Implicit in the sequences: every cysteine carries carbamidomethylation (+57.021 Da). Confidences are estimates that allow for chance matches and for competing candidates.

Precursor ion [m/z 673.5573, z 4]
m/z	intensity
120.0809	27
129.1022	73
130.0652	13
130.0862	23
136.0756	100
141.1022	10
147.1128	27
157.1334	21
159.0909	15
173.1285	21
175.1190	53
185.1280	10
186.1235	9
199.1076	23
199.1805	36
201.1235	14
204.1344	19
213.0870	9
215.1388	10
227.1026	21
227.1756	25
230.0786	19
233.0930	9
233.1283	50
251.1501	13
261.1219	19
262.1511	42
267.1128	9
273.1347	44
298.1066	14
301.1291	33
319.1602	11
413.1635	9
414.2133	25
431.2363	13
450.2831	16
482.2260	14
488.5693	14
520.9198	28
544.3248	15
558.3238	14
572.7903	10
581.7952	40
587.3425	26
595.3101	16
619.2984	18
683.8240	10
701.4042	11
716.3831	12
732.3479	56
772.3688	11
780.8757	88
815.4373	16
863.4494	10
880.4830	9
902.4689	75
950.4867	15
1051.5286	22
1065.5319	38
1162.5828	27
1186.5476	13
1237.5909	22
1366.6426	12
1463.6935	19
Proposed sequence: NWIENNDSSAPPEGETSFEHFKR
Conf.: very strong
Runners-up: none
Chemical formula: C117H167N33O41
Calculated mass: 2690.1997 Da
Bonds covered: 13 of 22
Organism: Treponema denticola
Measured neutral mass: 2690.200 Da
Order not shown by the fragments: N1-W2, E4-A10, G14-E15, F21-K22
Fragment ions: y_13^2 = 780.8757, y_12^2 = 732.3479, y_1 = 175.1190, a_2 = 273.1347, b_2 = 301.1291, y_13^3 = 520.9198, Imm-F = 120.0809, y_4 = 587.3425, b_3 = 414.2133, internal PE-28 = 199.1076, y_8 = 1051.5286, y_10 = 1237.5909, internal PE = 227.1026, y_12 = 1463.6935, internal ND = 230.0786, y_10^2 = 619.2984, y_3 = 450.2831, Imm-W = 159.0909, y_7 = 950.4867, y_12^3 = 488.5693, y_5 = 716.3831, y_11 = 1366.6426, y_13-17^2 = 772.3688, y_11^2 = 683.8240, y_6 = 863.4494, internal PEGE = 413.1635

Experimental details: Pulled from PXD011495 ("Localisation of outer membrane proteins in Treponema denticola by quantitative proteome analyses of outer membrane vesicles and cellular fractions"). Sample species: Treponema denticola ATCC 35405. Experimental condition: strain: ATCC 35405. Protease used: trypsin. Run on Q Exactive.